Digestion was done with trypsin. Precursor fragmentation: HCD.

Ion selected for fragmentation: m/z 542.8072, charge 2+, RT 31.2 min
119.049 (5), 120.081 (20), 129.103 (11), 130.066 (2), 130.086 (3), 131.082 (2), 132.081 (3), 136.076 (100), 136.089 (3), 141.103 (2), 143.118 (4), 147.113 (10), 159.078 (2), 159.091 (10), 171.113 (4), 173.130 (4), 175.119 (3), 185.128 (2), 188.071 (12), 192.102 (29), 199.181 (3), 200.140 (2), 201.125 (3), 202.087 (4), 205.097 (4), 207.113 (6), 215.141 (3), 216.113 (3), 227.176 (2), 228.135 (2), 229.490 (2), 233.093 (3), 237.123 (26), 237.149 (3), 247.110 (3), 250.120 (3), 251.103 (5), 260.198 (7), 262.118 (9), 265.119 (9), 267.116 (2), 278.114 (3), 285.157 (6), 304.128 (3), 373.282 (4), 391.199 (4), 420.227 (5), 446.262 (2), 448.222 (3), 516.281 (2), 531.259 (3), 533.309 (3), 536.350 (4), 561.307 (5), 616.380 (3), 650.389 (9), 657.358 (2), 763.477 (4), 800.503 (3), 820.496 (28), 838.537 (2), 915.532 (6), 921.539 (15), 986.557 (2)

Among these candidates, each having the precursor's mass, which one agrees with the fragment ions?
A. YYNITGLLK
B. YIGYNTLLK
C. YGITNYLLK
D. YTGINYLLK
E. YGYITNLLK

Answer D: YTGINYLLK. Matched b and y ions: 4 for A, 4 for B, 6 for C, 9 for D and 4 for E.

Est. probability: 0.99
Peak assignments:
m/z 147.11: y1
m/z 260.20: y2
m/z 373.28: y3
m/z 536.35: y4
m/z 650.39: y5
m/z 763.48: y6
m/z 820.50: y7
m/z 921.54: y8
m/z 265.12: b2
m/z 129.10: y1-H2O
m/z 130.09: y1-NH3
m/z 247.11: b2-H2O
m/z 304.13: b3-H2O
m/z 531.26: b5-H2O
m/z 237.12: a2
m/z 131.08: int. TG-CO
m/z 143.12: int. GI-CO
m/z 159.08: int. TG
m/z 171.11: int. GI
m/z 199.18: int. LL-CO
m/z 200.14: int. IN-CO
m/z 227.18: int. LL
m/z 228.14: int. IN
m/z 250.12: int. NY-CO
m/z 278.11: int. NY
m/z 285.16: int. GIN
m/z 391.20: int. INY
m/z 448.22: int. GINY
m/z 136.08: immonium Y